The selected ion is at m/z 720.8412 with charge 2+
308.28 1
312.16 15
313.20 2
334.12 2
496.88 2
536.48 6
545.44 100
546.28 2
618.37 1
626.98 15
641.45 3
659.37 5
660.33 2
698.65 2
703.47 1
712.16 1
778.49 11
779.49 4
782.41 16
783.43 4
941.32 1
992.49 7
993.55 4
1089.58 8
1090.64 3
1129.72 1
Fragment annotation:
312.16 y2
782.41 y6
992.49 y8
1089.58 y9
545.44 y9++
626.98 y10++
546.28 b5
659.37 b6
536.48 y9-H2O++
334.12 b3-H2O
641.45 b6-H2O
660.33 b6 isotope
783.43 y6 isotope
993.55 y8 isotope
1090.64 y9 isotope
Sequences that fit: {"TSYPPLPEEDHR": "99%"}
Modified residues: none
Monoisotopic mass: 1439.6681 Da
Bond coverage: 6 of 11
From protein: Uncharacterized protein (Tb11.01.6620, Q381T7)
Protein's organism: Trypanosoma brucei
Neutral mass: 1439.668 Da

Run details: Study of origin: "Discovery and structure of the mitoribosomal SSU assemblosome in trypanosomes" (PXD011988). Taxon: Trypanosoma brucei brucei TREU927. Conditions of this sample: strain: TREU927; material: affinity-purified mitoribosomal small subunit assembly intermediate. The protease used was trypsin. Data were collected on LTQ Orbitrap Elite. Fragment m/z values are accurate only to about 0.5.